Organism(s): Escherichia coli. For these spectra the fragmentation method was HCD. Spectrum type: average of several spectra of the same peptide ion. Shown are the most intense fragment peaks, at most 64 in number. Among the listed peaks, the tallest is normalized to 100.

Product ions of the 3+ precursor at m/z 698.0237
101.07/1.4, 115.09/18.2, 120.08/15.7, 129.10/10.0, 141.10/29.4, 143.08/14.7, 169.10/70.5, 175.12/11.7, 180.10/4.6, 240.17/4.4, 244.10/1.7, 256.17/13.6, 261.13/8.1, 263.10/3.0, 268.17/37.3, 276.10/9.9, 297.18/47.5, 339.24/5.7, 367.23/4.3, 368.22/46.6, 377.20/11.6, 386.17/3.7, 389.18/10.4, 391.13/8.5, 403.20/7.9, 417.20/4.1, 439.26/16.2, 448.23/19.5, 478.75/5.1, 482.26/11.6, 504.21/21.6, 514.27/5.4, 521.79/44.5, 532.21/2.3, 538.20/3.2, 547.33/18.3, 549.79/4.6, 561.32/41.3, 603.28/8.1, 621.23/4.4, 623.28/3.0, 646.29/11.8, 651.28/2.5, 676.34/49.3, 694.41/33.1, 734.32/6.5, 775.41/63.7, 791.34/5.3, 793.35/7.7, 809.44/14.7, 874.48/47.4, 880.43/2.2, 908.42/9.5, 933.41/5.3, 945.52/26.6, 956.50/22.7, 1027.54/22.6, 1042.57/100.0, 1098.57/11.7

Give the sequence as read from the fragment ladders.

Precursor record: m/z 698.0237 | charge 3+ | neutral mass 2091.049 Da.

y ions, from the C-terminus, starting at water plus a proton (19.018):
y1 175.12: +156.10 = R
y3 377.20: +202.08 = possibly A + M, or C + V, or T + T
y4 448.23: +71.03 = A
y5 561.32: +113.09 = L/I
y6 676.34: +115.02 = D
y7 775.41: +99.07 = V
y8 874.48: +99.07 = V
y9 945.52: +71.04 = A
y10 1042.57: +97.05 = P
MH+ - last y ion: 1049.49 = a stretch of undetermined residues

b ladder as read from the N-terminus, with a proton (1.007) as the base:
b(n) 143.08: +142.07 = a mass that would fit A + A
b(n) 256.17: +113.09 = L/I
b(n) 403.20: +147.03 = M(+15.99)
b(n) 646.29: +243.09 = possibly D + Q, or E + N, or G + W
b(n) 793.35: +147.06 = F

Joining the ladders at b 793.35 and y 1042.57: 257.14 = possibly E + K, or R + T

Putting the steps together: [gap 142.07]LM[+15.9949][gap 243.09]F[gap 257.14]PAVVDLA[gap 202.08]R. This is not a full sequence. Leu and Ile weigh the same, so both are written L.

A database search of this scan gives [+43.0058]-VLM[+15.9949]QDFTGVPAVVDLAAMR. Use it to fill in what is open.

142.07: [+43.0058]-V, 142.074 by calculation
243.09: QD, 243.086 by calculation
257.14: TGV, 257.138 by calculation
202.08: AM, 202.078 by calculation
Total: 2091.049 Da calculated, 2091.049 Da from the precursor.

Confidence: high
Matched peaks:
| m/z | ion |
|---|---|
| 101.07 | imm. Q |
| 115.09 | a1 |
| 120.08 | imm. F |
| 141.10 | internal PA-CO |
| 143.08 | b1 |
| 169.10 | internal PA |
| 175.12 | y1 |
| 244.10 | internal QD |
| 256.17 | b2 |
| 261.13 | internal LM[+15.9949] |
| 263.10 | internal DF |
| 268.17 | internal VPA |
| 276.10 | internal M[+15.9949]Q |
| 367.23 | internal VPAV |
| 377.20 | y3 |
| 389.18 | internal LM[+15.9949]Q |
| 391.13 | internal M[+15.9949]QD |
| 403.20 | b3 |
| 448.23 | y4 |
| 482.26 | internal PAVVD |
| 504.21 | internal LM[+15.9949]QD |
| 521.79 | y10^2 |
| 538.20 | internal M[+15.9949]QDF |
| 561.32 | y5 |
| 646.29 | b5 |
| 676.34 | y6 |
| 775.41 | y7 |
| 793.35 | b6 |
| 874.48 | y8 |
| 933.41 | b8-H2O |
| 945.52 | y9 |
| 1042.57 | y10 |